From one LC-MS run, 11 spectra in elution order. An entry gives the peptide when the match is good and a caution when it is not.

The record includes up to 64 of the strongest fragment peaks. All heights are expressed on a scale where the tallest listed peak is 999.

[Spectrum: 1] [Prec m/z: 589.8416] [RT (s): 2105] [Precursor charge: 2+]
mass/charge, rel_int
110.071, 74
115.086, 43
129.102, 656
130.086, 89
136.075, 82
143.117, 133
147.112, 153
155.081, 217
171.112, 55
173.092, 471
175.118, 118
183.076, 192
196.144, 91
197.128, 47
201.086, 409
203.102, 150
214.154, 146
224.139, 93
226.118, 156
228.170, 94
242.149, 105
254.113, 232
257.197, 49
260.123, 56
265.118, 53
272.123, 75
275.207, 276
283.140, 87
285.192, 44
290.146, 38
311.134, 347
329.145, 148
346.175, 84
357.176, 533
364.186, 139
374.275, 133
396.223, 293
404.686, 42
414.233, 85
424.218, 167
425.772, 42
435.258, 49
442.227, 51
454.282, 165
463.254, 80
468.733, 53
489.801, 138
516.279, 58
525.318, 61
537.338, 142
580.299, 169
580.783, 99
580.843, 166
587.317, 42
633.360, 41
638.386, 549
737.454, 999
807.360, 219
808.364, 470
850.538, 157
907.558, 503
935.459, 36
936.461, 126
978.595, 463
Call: EAAGIVTYVKK
Conf.: almost certain
Mods: none
Precursor error: -1.7 ppm
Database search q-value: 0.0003
Interpreted peaks:
y1-H2O: 129.10
y1-NH3: 130.09
Y immonium: 136.08
int. GI-CO: 143.12
y1: 147.11
int. GI: 171.11
a2: 173.09
b2-H2O: 183.08
b2: 201.09
int. VK: 228.17
int. AGI: 242.15
b3-H2O: 254.11
y2-H2O: 257.20
int. TY: 265.12
b3: 272.12
y2: 275.21
b4-H2O: 311.13
b4: 329.15
int. VTY-H2O: 346.18
int. VTY: 364.19
y3: 374.28
a5: 414.23
b5-H2O: 424.22
y7²⁺: 425.77
b5: 442.23
y8²⁺: 454.28
int. VTYV: 463.25
y9²⁺: 489.80
y10²⁺: 525.32
y4: 537.34
y5: 638.39
y6: 737.45
y7: 850.54
y8: 907.56
y9: 978.60

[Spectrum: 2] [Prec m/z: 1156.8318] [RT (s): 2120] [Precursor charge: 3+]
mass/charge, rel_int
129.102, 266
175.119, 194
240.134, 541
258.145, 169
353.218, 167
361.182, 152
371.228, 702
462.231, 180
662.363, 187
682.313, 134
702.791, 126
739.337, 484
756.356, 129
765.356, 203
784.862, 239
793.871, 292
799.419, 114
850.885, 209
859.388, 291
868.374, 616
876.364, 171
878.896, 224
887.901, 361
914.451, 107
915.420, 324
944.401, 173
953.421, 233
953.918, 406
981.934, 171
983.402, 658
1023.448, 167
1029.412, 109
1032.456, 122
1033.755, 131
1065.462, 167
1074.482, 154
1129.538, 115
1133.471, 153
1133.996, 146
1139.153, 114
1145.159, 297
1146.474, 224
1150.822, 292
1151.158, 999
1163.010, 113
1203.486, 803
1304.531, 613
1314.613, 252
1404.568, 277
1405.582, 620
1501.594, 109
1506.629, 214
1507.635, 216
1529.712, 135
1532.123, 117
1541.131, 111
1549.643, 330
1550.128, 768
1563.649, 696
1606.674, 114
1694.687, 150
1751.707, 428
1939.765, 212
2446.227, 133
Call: EKLPGHHDQSGQSQGMGMGTTTGYDEGGYTGER
Conf.: almost certain
Mods: none
Precursor error: -0.2 ppm
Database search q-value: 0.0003
Interpreted peaks:
y1: 175.12
b2-H2O: 240.13
b2: 258.15
b3-H2O: 353.22
y3: 361.18
b3: 371.23
y4: 462.23
b6: 662.36
y6: 682.31
y7: 739.34
b14-H2O²⁺: 756.36
b14²⁺: 765.36
b15-H2O²⁺: 784.86
b15²⁺: 793.87
b7: 799.42
b16-NH3²⁺: 850.89
b16²⁺: 859.39
y8: 868.37
y17²⁺: 876.36
b17-H2O²⁺: 878.90
b17²⁺: 887.90
b8: 914.45
b18-H2O²⁺: 944.40
b18²⁺: 953.42
b18²⁺ isotope: 953.92
b19²⁺: 981.93
y9: 983.40
b20-H2O²⁺: 1023.45
b20²⁺: 1032.46
b21-NH3²⁺: 1074.48
b10: 1129.54
y22-NH3²⁺: 1133.47
y10: 1146.47
precursor-H2O³⁺: 1150.82
precursor-NH3³⁺: 1151.16
y11: 1203.49
y12: 1304.53
b12: 1314.61
y13: 1405.58
y14: 1506.63
y14 isotope: 1507.64
b14: 1529.71
y30-NH3²⁺: 1541.13
y30²⁺: 1549.64
y15: 1563.65
y16: 1694.69
y17: 1751.71
y19: 1939.77

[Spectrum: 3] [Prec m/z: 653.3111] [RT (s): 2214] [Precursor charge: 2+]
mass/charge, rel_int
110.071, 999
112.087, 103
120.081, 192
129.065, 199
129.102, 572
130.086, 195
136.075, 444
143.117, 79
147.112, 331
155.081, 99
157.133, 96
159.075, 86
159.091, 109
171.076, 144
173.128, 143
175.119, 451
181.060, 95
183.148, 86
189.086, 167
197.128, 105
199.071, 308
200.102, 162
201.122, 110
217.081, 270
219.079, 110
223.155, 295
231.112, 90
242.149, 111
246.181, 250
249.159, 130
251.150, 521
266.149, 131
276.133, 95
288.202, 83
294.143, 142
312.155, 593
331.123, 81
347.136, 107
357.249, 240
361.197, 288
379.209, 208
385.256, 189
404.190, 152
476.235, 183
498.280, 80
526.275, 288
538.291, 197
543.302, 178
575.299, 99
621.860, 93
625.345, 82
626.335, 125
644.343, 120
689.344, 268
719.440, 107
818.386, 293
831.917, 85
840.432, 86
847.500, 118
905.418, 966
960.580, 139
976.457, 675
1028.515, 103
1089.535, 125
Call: ESLASENVDDVK
Conf.: almost certain
Mods: none
Precursor error: -1.5 ppm
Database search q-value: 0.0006
Interpreted peaks:
y1-H2O: 129.10
y1-NH3: 130.09
y1: 147.11
a2: 189.09
b2-H2O: 199.07
b2: 217.08
y2: 246.18
b3-H2O: 312.16
int. SEN: 331.12
y4: 476.24
y5: 575.30
y6: 689.34
y7: 818.39
y8: 905.42
y9: 976.46
y10: 1089.54
Probable co-eluting peptide: GAAM(ox)LQSFKPIK, 2+, precursor 653.86. Ions: b2 129.07, b3 200.10, b4 347.14, y3 357.25, y6 719.44, y7 847.50, y8 960.58

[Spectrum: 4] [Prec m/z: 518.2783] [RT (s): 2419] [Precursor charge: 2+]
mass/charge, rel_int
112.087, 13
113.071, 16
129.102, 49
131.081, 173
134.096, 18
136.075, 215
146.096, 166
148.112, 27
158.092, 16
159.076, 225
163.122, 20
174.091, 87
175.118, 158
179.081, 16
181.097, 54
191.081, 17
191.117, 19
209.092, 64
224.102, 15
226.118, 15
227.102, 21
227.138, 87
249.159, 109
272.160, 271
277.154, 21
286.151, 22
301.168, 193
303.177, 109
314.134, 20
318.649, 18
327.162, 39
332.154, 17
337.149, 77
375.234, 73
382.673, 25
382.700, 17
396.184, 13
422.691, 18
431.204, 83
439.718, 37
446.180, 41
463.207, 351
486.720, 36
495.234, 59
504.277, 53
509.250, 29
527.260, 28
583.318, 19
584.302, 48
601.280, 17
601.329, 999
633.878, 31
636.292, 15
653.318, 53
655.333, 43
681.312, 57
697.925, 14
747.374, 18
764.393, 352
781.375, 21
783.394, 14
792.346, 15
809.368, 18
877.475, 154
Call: SALYPESIR
Conf.: almost certain
Mods: none
Precursor error: +2.3 ppm
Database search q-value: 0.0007
Interpreted peaks:
R-NH3 immonium: 112.09
a2: 131.08
Y immonium: 136.08
y1-NH3: 158.09
b2: 159.08
y1: 175.12
int. PE-H2O: 209.09
int. PE: 227.10
int. LY-CO: 249.16
b3: 272.16
int. LY: 277.15
y5²⁺: 301.17
int. PES: 314.13
y3: 375.23
y6²⁺: 382.70
y4: 504.28
y5-H2O: 583.32
y5-NH3: 584.30
y5: 601.33
y6: 764.39
y7: 877.48

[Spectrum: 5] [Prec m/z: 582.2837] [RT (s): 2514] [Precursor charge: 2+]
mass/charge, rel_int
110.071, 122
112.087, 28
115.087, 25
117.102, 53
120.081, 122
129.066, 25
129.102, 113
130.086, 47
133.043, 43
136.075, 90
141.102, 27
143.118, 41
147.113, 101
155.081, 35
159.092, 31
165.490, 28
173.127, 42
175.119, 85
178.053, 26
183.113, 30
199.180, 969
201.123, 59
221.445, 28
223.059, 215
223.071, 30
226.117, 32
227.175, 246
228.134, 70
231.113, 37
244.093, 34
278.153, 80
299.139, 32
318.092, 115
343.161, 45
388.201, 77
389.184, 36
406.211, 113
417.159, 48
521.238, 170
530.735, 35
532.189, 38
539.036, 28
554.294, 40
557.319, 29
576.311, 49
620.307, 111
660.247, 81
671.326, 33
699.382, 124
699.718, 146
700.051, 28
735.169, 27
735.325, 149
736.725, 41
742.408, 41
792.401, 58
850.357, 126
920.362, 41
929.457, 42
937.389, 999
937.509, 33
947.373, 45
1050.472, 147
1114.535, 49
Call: LLSDDVDQMK
Conf.: almost certain
Mods: none
Precursor error: -1.0 ppm
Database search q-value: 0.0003
Interpreted peaks:
y1-H2O: 129.10
y1-NH3: 130.09
y1: 147.11
int. LS-CO: 173.13
int. LS-H2O: 183.11
a2: 199.18
int. LS: 201.12
b2: 227.18
int. DQ: 244.09
y2: 278.15
int. SDD: 318.09
int. VDQ: 343.16
y3-H2O: 388.20
y3-NH3: 389.18
y3: 406.21
int. SDDV: 417.16
y4: 521.24
y5: 620.31
y6: 735.33
y7: 850.36
y8-NH3: 920.36
y8: 937.39
y9: 1050.47

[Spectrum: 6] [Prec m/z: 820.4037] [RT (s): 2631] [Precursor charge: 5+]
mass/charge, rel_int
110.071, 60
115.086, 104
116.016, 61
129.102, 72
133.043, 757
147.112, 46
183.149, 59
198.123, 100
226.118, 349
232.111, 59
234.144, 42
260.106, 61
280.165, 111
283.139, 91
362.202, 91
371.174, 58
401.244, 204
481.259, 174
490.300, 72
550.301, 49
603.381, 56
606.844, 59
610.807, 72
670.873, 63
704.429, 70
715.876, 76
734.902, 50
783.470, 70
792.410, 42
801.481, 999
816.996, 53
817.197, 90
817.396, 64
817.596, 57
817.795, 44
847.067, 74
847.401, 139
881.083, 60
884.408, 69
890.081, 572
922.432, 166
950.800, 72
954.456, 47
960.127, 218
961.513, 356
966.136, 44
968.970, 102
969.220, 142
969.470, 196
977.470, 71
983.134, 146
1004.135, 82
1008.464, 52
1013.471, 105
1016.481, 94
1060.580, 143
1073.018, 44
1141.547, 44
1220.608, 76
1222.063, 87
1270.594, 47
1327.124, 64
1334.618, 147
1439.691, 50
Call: PQGPQQRPPLLQQC(cam)C(cam)NELHQEEPLC(cam)VC(cam)PTLKGASK
Conf.: almost certain
Mods: carbamidomethylation on C14, carbamidomethylation on C15, carbamidomethylation on C25 and carbamidomethylation on C27
Precursor error: +2.9 ppm
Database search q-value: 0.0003
Interpreted peaks:
H immonium: 110.07
y1-H2O: 129.10
C(cam) immonium: 133.04
y1: 147.11
a2: 198.12
b2: 226.12
int. C(cam)V-CO: 232.11
y2: 234.14
int. C(cam)V: 260.11
b3: 283.14
y4: 362.20
int. PLC(cam): 371.17
y8²⁺: 401.24
y9²⁺: 481.26
y5: 490.30
b10²⁺: 550.30
y6: 603.38
b11²⁺: 606.84
y11²⁺: 610.81
b12²⁺: 670.87
y7: 704.43
y13²⁺: 715.88
b13²⁺: 734.90
y8-H2O: 783.47
b7: 792.41
y8: 801.48
precursor-NH3⁵⁺: 817.00
precursor-NH3⁵⁺ isotope: 817.20
precursor-NH3⁵⁺ 2nd isotope: 817.40
precursor-NH3⁵⁺ 3rd isotope: 817.60
b21³⁺: 847.07
b21³⁺ isotope: 847.40
b22³⁺: 890.08
b23³⁺: 922.43
b24³⁺: 960.13
y9: 961.51
y17-NH3²⁺: 968.97
y17-NH3²⁺ isotope: 969.47
y17²⁺: 977.47
b25³⁺: 1013.47
b17²⁺: 1016.48
y10: 1060.58
b18²⁺: 1073.02
b19²⁺: 1141.55
y11: 1220.61
b22²⁺: 1334.62
b24²⁺: 1439.69

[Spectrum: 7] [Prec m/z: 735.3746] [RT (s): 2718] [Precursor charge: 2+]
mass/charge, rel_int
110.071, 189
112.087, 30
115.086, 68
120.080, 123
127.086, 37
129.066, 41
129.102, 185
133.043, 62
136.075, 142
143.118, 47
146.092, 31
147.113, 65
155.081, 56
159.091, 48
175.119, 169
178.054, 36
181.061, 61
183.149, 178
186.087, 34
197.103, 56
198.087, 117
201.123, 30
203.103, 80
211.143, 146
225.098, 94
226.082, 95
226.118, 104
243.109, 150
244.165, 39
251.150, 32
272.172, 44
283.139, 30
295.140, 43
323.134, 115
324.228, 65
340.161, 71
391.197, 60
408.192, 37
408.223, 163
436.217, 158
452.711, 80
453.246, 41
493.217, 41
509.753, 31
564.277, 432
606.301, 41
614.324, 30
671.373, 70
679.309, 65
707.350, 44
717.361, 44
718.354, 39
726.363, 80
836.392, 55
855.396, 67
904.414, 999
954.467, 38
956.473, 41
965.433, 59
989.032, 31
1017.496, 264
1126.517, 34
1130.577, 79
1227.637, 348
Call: QNPLLPQDPYER
Conf.: about even
Also possible: QNPILPQDPYER - about even
The sequence fits with Ile and with Leu.
Interpreted peaks (best match):
R-NH3 immonium: 112.09
Y immonium: 136.08
y1: 175.12
int. PL-CO: 183.15
int. PL: 211.14
b2-H2O: 225.10
b2-NH3: 226.08
int. PQ: 226.12
b2: 243.11
b3-NH3: 323.13
int. PLL: 324.23
b3: 340.16
b4-NH3: 436.22
y7²⁺: 452.71
b4: 453.25
y4: 564.28
y10²⁺: 614.32
y5: 679.31
precursor-H2O²⁺: 726.36
y7: 904.41
y8: 1017.50
y9: 1130.58
y10: 1227.64

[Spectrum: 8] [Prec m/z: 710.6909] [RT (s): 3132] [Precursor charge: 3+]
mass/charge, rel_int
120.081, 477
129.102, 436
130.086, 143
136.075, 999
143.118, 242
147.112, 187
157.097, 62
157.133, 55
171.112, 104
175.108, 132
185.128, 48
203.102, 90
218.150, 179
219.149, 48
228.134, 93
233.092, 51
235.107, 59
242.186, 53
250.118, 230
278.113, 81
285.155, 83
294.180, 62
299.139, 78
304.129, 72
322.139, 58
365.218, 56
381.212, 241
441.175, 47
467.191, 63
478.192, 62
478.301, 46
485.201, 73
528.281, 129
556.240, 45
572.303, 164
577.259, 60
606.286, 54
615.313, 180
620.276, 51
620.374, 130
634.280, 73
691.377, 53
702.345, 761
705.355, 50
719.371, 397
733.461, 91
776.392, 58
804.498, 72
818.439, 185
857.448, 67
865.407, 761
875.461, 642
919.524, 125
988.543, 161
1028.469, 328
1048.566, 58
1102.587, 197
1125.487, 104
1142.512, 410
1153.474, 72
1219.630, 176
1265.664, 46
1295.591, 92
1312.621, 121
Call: LKGSADFVGINYYSSFYAK
Conf.: almost certain
Mods: none
Precursor error: +1.8 ppm
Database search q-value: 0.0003
Interpreted peaks:
F immonium: 120.08
y1-H2O: 129.10
y1-NH3: 130.09
Y immonium: 136.08
int. GI-CO: 143.12
y1: 147.11
int. VG: 157.10
int. GI: 171.11
y2: 218.15
int. IN: 228.13
int. SF: 235.11
b2: 242.19
int. NY-CO: 250.12
int. NY: 278.11
int. GIN: 285.16
int. SSF-H2O: 304.13
int. SSF: 322.14
y3: 381.21
int. NYY: 441.18
int. YSSF: 485.20
y4: 528.28
b6: 572.30
y5: 615.31
a7: 691.38
y6: 702.35
b7: 719.37
b8: 818.44
b9-H2O: 857.45
y7: 865.41
b9: 875.46
b10: 988.54
y8: 1028.47
b11: 1102.59
y9-NH3: 1125.49
y9: 1142.51
y11-NH3: 1295.59
y11: 1312.62
Probable co-eluting peptide: TTGNEDAIAALAFK, 2+, precursor 711.36. Ions: b2 203.10, y2 294.18, y3 365.22, y4 478.30, y6 620.37, y7 733.46, y8 804.50, y9 919.52, y10 1048.57, y12 1219.63

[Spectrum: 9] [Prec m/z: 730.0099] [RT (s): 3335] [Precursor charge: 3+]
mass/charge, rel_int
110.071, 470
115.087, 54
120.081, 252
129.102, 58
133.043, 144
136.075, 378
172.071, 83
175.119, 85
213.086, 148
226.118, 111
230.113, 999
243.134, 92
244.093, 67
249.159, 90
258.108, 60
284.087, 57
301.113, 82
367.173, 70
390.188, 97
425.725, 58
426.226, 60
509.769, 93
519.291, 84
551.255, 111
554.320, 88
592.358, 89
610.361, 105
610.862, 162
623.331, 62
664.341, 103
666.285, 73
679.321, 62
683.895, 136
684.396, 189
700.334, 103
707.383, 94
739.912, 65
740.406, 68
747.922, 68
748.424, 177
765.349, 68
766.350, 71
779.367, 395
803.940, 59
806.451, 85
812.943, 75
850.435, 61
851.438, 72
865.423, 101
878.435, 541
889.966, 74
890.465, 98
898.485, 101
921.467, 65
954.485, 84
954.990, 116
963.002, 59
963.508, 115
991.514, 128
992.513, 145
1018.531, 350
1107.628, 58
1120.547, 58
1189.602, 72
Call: TPIEVC(cam)FC(cam)YPDVDAAFKR
Conf.: highly likely
Mods: carbamidomethylation on C6 and carbamidomethylation on C8
Precursor error: -2.3 ppm
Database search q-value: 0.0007
Interpreted peaks:
F immonium: 120.08
C(cam) immonium: 133.04
Y immonium: 136.08
y1: 175.12
y9²⁺: 509.77
y5: 592.36
b6: 700.33
y6: 707.38
y7: 806.45
y9: 1018.53

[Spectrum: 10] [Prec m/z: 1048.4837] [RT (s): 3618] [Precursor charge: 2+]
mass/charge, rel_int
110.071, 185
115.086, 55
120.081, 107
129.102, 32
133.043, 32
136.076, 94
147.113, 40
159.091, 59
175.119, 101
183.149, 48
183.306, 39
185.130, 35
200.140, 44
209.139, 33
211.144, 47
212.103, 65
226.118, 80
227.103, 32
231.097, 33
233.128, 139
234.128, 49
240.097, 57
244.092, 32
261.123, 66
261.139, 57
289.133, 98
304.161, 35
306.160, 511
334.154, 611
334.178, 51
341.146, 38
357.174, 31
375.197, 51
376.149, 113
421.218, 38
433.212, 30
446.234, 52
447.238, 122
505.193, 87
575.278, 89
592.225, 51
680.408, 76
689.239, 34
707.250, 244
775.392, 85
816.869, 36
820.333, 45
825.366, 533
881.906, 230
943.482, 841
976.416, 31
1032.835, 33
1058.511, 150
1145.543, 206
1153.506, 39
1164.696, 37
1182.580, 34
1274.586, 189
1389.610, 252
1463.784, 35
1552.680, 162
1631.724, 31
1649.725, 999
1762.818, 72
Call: WFLPYDESDPASIEAAER
Conf.: almost certain
Mods: none
Precursor error: -0.3 ppm
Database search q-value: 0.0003
Interpreted peaks:
F immonium: 120.08
Y immonium: 136.08
W immonium: 159.09
y1: 175.12
int. LP-CO: 183.15
int. LP: 211.14
int. PY-CO: 233.13
int. PY: 261.12
y2: 304.16
a2: 306.16
b2: 334.15
y3: 375.20
int. PYD: 376.15
y4: 446.23
b3: 447.24
int. PYDE: 505.19
y5: 575.28
int. PYDES: 592.23
int. PYDESD: 707.25
y7: 775.39
y15²⁺: 825.37
y16²⁺: 881.91
y9: 943.48
y10: 1058.51
y11: 1145.54
y12: 1274.59
y13: 1389.61
y14: 1552.68
y15-H2O: 1631.72
y15: 1649.73
y16: 1762.82

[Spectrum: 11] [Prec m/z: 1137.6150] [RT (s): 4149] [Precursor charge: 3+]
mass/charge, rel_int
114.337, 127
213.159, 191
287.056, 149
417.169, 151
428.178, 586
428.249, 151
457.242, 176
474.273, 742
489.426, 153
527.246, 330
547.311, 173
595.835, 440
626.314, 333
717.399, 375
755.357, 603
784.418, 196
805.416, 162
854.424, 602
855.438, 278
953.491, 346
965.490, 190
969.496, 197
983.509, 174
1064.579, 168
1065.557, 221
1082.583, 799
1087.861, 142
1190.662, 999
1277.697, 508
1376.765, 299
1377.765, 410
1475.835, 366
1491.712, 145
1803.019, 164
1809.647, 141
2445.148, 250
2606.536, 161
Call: IVNTLNEAQVPSQDVVEVVVSPPYVFLPMVK
Conf.: highly likely
Mods: none
Precursor error: +0.7 ppm
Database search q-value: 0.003
Interpreted peaks:
b2: 213.16
int. PSQD: 428.18
b4: 428.25
y4-NH3: 457.24
y4: 474.27
int. PSQDV: 527.25
y9²⁺: 547.31
y10²⁺: 595.84
int. PSQDVV: 626.31
y6-NH3: 717.40
b7: 784.42
b9: 983.51
b10-H2O: 1064.58
b10-NH3: 1065.56
b10: 1082.58
y10: 1190.66
y11: 1277.70
y12: 1376.77
y12 isotope: 1377.77
y13: 1475.84
y16: 1803.02

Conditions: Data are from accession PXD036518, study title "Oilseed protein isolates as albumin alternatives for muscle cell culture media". Sample details: organism: Brassica napus; material: rapeseed protein isolate; extract: alkaline extraction, acid precipitation, soluble at pH 7.2, ultrafiltration 3 kDa. Proteolytic enzyme: trypsin. For these measurements the instrument was Orbitrap Exploris 480 and fragmentation was done by HCD.